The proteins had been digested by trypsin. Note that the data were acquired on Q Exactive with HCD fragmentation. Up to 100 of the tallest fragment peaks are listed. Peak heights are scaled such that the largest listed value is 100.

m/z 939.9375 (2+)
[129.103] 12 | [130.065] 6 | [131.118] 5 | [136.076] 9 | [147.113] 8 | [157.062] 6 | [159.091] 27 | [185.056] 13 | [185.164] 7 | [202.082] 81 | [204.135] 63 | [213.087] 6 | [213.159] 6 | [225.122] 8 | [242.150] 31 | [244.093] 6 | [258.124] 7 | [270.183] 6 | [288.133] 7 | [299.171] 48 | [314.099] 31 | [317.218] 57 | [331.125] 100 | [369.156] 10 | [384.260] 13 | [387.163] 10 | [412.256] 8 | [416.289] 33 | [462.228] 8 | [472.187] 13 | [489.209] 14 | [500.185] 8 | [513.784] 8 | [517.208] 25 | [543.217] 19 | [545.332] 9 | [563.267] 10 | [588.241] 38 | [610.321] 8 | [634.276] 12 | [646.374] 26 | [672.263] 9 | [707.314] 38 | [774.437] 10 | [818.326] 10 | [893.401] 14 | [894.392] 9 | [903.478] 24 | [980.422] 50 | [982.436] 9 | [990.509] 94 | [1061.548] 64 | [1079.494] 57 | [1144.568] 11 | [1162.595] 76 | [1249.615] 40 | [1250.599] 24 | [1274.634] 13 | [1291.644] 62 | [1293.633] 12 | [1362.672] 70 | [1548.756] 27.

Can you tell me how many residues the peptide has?
Number of residues: 17.

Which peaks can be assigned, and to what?
y1 147.113
y2 204.135
y3 317.218
y4 416.289
y5 545.332
y6 646.374
y7 774.437
y8 903.478
y9 990.509
y10 1061.548
y11 1162.595
y12 1291.644
y13 1362.672
y14 1548.756
b2 202.082
b3 331.125
b4 517.208
b5 588.241
b7 818.326
y1-H2O 129.103
b2-NH3 185.056
b3-NH3 314.099
a4 489.209
int(VL-CO) 185.164
int(VL) 213.159
int(NE) 244.093
int(WA) 258.124
int(VLG) 270.183
Imm-W 159.091

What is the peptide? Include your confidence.
SNEWAETASEQTEVLGK (confidence 0.99)

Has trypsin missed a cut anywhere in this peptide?
Zero.

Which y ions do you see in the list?
y1, y2, y3, y4, y5, y6, y7, y8, y9, y10, y11, y12, y13 and y14.

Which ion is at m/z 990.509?
m/z 990.509 is labelled y9, which refers to the last 9 residues (SEQTEVLGK), charge 1+.